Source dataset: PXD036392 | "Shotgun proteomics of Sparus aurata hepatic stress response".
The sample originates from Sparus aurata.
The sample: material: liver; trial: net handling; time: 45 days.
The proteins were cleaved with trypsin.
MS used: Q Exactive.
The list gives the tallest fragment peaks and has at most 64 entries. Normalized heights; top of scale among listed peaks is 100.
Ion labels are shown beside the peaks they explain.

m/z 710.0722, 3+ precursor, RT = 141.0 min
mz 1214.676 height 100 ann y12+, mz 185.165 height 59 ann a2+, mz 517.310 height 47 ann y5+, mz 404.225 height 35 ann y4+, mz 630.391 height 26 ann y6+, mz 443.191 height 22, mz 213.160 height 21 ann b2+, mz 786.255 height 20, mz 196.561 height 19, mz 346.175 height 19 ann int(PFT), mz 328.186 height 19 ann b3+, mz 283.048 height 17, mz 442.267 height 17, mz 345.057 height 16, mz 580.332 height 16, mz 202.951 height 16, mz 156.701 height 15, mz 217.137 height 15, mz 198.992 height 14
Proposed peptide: VIDPFTIKPLDASTILASAR
Certainty: 90%
PTMs: none | Chemical formula: C97H162N24O29 | Matched intensity: 63% | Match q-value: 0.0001 | Species: Sparus aurata | Observed mass: 2127.195 Da | Order not shown by the fragments: V1-I2, P4-K8, P9-T14, A17-R20